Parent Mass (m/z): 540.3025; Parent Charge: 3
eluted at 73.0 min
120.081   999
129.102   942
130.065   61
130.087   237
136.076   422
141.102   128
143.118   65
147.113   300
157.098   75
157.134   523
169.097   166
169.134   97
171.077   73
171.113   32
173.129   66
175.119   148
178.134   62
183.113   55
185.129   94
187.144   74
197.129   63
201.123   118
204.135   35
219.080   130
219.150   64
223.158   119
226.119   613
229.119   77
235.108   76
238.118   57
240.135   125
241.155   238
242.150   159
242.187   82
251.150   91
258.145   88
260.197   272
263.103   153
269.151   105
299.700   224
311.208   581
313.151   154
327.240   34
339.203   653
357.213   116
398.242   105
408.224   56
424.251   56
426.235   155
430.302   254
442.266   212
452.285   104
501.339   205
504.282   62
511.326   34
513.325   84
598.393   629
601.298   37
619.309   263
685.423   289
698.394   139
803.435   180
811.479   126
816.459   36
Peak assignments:
imm F	120.081
y1-H2O	129.102
int PAGI	339.203
y6	598.393
int PAG	226.119
a2	157.134
y1	147.113
y7	685.423
y2	260.197
y4	430.302
y1-NH3	130.087
y6²⁺	299.700
b4	442.266
y5	501.339
b7	803.435
int AGI	242.150
int SPAG	313.151
int KEV	357.213
int PAGII	452.285
b2	185.129
y2-H2O	242.187
y3²⁺	187.144
int KEVF	504.282
b4-H2O	424.251
y8	816.459
ID: AIKEVFDMSPAGIIK
Posterior probability: 0.99
Chemical formula: C74H123N17O21S; Theoretical neutral mass: 1617.8800 Da; Precursor error: +3.5 ppm; Matched intensity: 62%; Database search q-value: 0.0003; Source protein: S-adenosylmethionine synthase (metK, Q73JR4); Precursor neutral mass: 1617.886 Da; Residues whose order the peaks leave open: A1-I2, K3-E4, V5-D7

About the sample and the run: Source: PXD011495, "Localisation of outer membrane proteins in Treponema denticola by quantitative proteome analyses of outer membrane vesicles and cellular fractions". Sample species: Treponema denticola ATCC 35405. Conditions of this sample: strain: ATCC 35405. The digestion used trypsin. Instrument: Q Exactive; fragmentation: HCD.